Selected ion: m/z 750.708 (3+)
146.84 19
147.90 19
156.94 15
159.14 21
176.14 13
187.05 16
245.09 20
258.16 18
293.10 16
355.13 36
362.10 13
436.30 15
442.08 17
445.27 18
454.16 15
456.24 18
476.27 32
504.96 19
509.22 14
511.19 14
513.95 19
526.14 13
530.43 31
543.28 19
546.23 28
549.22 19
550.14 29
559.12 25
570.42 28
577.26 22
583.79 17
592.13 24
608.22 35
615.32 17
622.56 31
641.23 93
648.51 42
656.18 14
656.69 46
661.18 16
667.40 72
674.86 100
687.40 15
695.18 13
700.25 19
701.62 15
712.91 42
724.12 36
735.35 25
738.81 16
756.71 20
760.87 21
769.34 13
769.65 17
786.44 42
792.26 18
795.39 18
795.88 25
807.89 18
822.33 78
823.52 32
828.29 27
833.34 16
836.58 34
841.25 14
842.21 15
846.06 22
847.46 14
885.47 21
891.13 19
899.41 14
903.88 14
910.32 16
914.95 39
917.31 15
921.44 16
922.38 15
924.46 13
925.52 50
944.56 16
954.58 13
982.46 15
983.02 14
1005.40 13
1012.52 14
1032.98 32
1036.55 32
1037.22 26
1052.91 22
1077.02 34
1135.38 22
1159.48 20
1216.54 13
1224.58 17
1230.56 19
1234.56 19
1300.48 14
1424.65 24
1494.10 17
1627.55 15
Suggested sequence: VSTSASEPEKVVDVSSATNTNK, 0.99
Mods: none
Chemical formula: C92H156N26O39
Cleavages seen: 13 of 21
Protein's organism: Trichodesmium erythraeum
What each peak is: 159.14 [a(2)], 187.05 [b(2)], 362.10 [y(3)], 476.27 [y(4)], 530.43 [y(15) 3+], 577.26 [y(5)], 608.22 [b(12) 2+], 648.51 [y(6)], 735.35 [y(7)], 795.39 [y(15) 2+], 822.33 [y(8)], 823.52 [y(8) iso1], 921.44 [y(9)], 982.46 [y(19) 2+], 1032.98 [y(20) 2+], 1036.55 [y(10)], 1052.91 [b(21) 2+], 1234.56 [y(12)]

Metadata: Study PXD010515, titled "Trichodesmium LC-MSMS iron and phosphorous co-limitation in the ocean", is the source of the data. Species of origin: Trichodesmium erythraeum IMS101. The sample: strain: IMS101. Protein cleavage by trypsin. Acquired on Orbitrap Fusion. The fragment scans are low resolution (about ±0.5 m/z).